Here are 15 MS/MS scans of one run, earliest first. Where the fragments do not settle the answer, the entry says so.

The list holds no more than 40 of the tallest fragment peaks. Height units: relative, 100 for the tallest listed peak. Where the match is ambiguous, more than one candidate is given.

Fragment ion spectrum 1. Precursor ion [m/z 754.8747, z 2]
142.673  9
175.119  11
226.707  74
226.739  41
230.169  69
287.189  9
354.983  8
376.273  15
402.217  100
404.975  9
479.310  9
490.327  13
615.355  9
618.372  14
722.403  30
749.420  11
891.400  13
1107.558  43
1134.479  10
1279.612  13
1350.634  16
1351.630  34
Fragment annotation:
ion	m/z
cleaved tag	230.169
b1	287.189
y1	376.273
b2	402.217
y2	490.327
y3	618.372
y4	749.420
b6	891.400
y7	1107.558
Putative IDs:
* (tmt)-GDPC(cam)TMQNK(tmt) 90%
Mods: a TMT 6/10/11-plex tag on the N-terminus, carbamidomethylation on C4 and a TMT 6/10/11-plex tag on K9
Monoisotopic mass: 1507.7529 Da

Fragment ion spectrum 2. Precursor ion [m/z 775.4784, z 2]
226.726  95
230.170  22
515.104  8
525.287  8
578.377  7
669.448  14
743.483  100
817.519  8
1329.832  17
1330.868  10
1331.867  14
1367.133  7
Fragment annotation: -
Putative IDs: no peptide assigned

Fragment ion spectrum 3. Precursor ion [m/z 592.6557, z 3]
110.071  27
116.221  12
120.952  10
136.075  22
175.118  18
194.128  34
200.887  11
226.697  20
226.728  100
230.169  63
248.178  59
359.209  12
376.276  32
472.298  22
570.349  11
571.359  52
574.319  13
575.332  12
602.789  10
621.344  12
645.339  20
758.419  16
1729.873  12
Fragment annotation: -
Putative IDs: unknown

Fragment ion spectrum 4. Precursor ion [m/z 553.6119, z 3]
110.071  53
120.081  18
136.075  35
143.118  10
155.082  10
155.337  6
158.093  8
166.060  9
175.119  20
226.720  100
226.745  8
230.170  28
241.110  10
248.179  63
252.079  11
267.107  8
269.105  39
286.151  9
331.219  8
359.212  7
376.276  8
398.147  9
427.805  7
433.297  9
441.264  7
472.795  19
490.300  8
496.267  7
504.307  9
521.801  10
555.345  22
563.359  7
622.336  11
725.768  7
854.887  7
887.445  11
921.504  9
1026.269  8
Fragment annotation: -
Putative IDs: unidentified

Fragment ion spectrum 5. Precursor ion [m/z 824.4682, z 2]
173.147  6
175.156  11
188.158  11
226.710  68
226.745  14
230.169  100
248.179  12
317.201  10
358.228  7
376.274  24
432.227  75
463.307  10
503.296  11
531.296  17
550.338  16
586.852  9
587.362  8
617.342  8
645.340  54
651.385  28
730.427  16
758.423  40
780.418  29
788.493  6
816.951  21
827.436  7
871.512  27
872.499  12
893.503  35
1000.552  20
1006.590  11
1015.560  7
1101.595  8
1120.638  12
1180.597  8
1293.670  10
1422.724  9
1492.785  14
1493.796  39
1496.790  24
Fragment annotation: -
Putative IDs: no peptide assigned

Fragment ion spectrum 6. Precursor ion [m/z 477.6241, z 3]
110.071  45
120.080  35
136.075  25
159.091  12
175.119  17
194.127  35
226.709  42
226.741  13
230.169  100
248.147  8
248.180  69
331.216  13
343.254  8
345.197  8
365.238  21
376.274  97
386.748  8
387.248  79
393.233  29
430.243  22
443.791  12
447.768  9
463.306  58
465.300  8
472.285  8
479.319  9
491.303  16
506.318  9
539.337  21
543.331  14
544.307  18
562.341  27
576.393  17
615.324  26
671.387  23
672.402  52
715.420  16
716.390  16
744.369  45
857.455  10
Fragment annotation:
ion	m/z
cleaved tag	230.169
y4^2	331.216
y1	376.274
b2	430.243
y2	491.303
b3	543.331
y3	562.341
b4	671.387
Putative IDs:
* (tmt)-EAIQVVADK(tmt) 95%
Mods: a TMT 6/10/11-plex tag on the N-terminus and a TMT 6/10/11-plex tag on K9
Monoisotopic mass: 1429.8546 Da

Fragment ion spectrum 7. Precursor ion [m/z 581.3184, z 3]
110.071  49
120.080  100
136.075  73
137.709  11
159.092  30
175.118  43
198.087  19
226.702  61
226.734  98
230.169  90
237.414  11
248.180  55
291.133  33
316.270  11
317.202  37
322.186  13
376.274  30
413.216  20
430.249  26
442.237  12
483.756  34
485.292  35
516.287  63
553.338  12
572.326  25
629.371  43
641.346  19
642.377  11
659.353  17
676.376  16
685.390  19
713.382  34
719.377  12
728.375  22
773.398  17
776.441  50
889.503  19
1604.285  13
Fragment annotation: -
Putative IDs: unidentified

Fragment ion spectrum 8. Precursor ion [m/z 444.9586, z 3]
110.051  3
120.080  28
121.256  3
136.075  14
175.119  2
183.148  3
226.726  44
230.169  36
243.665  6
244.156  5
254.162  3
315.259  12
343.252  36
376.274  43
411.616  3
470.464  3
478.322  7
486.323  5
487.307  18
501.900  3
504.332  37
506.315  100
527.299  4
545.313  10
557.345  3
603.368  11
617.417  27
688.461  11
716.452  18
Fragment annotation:
ion	m/z
immonium Y	136.075
cleaved tag	230.169
y2-NH3^2	244.156
a1	315.259
b1	343.252
y1	376.274
a2	478.322
y2-H2O	486.323
y2-NH3	487.307
y2	504.332
b2	506.315
b3	603.368
y3	617.417
a4	688.461
b4	716.452
Putative IDs:
* (tmt)-IYPILQK(tmt) 95%
Mods: a TMT 6/10/11-plex tag on the N-terminus and a TMT 6/10/11-plex tag on K7
Monoisotopic mass: 1331.8583 Da

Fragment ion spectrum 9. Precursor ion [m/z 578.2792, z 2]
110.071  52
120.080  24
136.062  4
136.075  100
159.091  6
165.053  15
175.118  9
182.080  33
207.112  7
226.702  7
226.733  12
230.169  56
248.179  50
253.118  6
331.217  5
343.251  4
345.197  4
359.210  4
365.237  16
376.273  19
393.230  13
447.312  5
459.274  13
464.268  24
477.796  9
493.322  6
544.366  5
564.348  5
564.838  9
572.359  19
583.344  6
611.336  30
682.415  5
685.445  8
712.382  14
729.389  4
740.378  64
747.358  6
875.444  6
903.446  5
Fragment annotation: -
Putative IDs: no confident match

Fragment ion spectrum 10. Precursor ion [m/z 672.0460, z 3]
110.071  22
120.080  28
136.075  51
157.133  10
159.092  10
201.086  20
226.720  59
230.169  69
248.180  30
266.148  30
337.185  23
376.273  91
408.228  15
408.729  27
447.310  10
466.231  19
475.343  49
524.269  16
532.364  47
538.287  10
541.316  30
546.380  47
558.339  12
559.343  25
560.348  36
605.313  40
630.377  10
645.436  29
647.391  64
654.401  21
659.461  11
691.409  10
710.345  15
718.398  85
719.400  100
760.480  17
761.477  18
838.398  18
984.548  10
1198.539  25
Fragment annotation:
ion	m/z
cleaved tag	230.169
y1	376.273
y2	447.310
y3-H2O	558.339
y4	647.391
y5	760.480
Putative IDs:
* (tmt)-TIERSPDPELAEAK(tmt) 85%
* other 15%
Mods: a TMT 6/10/11-plex tag on the N-terminus and a TMT 6/10/11-plex tag on K14
Monoisotopic mass: 2013.1148 Da

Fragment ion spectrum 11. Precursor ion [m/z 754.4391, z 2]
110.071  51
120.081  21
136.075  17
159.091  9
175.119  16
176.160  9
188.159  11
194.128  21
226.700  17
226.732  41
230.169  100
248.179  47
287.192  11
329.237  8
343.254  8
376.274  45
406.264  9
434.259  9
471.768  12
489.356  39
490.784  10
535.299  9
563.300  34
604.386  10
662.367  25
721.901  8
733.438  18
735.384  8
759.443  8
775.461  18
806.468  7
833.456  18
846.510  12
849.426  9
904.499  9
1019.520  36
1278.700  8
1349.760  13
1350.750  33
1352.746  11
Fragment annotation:
ion	m/z
immonium F	120.081
cleaved tag	230.169
b1	287.192
y1	376.274
a2	406.264
b2	434.259
y2	489.356
a3	535.299
b3	563.300
y3	604.386
b4	662.367
y4	733.438
b5	775.461
y5	846.510
b6	904.499
b7	1019.520
Putative IDs:
* (tmt)-GFEVIEDIK(tmt) 99%
Mods: a TMT 6/10/11-plex tag on the N-terminus and a TMT 6/10/11-plex tag on K9
Monoisotopic mass: 1506.8699 Da
Protein: Peroxidase 10 (PER10, Q9FX85)
Location: 122-130

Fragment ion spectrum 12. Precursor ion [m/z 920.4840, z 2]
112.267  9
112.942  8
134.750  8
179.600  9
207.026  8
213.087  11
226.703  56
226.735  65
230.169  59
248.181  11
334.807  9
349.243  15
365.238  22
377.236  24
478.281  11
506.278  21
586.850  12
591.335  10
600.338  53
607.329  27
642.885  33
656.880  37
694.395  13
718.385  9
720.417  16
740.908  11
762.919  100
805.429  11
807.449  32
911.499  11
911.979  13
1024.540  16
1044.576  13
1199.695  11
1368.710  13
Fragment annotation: -
Putative IDs: not identified

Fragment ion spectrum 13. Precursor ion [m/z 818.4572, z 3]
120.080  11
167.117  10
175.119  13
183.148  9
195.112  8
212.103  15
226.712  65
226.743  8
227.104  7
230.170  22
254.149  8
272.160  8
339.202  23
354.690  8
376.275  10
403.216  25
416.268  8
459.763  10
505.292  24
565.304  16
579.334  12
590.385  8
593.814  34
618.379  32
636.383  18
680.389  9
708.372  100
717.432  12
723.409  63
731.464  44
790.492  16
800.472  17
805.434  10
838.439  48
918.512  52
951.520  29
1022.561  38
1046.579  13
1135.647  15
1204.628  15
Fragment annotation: -
Putative IDs: no peptide assigned

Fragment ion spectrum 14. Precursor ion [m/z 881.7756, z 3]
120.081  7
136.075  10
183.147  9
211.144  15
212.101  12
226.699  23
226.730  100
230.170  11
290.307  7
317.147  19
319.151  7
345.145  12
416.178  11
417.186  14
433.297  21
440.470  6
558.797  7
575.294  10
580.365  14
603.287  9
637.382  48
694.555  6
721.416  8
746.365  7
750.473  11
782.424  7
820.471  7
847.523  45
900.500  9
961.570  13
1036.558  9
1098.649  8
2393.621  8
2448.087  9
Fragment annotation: -
Putative IDs: not identified

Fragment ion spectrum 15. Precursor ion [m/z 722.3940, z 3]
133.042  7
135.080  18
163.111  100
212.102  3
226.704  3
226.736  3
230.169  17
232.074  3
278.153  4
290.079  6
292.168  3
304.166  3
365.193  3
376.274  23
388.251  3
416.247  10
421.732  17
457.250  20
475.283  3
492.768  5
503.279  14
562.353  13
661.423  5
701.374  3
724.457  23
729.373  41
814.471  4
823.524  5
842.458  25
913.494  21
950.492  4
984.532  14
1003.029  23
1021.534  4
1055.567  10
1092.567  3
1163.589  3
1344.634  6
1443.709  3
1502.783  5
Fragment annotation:
ion	m/z
cleaved tag	230.169
y1	376.274
y3	661.423
b5	729.373
b6	842.458
Putative IDs:
* (tmt)-ETTAPLGFSFHSERK(tmt) 70%
* other 30%

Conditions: Species: Arabidopsis thaliana. Recorded for this sample: material: whole seedlings. The enzyme used for digestion was trypsin. Precursors were fragmented using HCD; instrument: Q Exactive.